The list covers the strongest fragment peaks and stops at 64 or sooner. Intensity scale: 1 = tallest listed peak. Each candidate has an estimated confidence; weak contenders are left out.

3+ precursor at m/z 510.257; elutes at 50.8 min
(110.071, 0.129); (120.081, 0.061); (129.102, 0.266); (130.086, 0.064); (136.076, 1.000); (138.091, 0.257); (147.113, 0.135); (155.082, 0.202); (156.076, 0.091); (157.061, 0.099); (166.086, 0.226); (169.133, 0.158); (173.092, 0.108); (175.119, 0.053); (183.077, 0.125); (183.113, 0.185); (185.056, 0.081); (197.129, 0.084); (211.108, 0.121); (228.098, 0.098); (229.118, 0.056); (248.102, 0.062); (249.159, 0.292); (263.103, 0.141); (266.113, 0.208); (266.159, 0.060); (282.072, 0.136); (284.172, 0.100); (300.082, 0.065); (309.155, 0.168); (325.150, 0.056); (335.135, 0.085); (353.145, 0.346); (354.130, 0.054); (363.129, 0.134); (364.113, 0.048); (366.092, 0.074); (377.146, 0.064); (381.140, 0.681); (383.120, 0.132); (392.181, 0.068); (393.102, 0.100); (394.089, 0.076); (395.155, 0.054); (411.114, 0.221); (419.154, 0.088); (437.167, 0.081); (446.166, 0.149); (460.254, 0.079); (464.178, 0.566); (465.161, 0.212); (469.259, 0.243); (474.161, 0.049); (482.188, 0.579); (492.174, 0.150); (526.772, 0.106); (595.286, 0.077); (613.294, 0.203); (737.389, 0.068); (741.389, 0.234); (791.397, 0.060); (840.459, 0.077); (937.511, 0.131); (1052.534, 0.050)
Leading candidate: EAYIDPVKAEEHK (0.99)
Chemical formula: C68H105N17O23 | Theoretical neutral mass: 1527.7569 Da | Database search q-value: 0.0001 | From protein: Hsp70-Hsp90 organising protein (PBANKA_1010500, A0A509AMQ1) | Position in protein: 365-377 | Species: Plasmodium berghei | Measured neutral mass: 1527.749 Da | Residues the ladder does not order: E1-I4, A9-E11
Fragment matches: 110.07 (Imm-H) | 129.10 (y1-H2O) | 130.09 (y1-NH3) | 136.08 (Imm-Y) | 147.11 (y1) | 173.09 (a2) | 183.08 (b2-H2O) | 266.16 (y2-H2O) | 284.17 (y2) | 392.18 (internal YID) | 460.25 (y8-H2O++) | 469.26 (y8++) | 526.77 (y9++) | 595.29 (y5-H2O) | 613.29 (y5) | 741.39 (y6) | 840.46 (y7) | 937.51 (y8) | 1052.53 (y9)

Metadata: Proteins were subjected to digestion with trypsin. Recorded on Q Exactive Plus.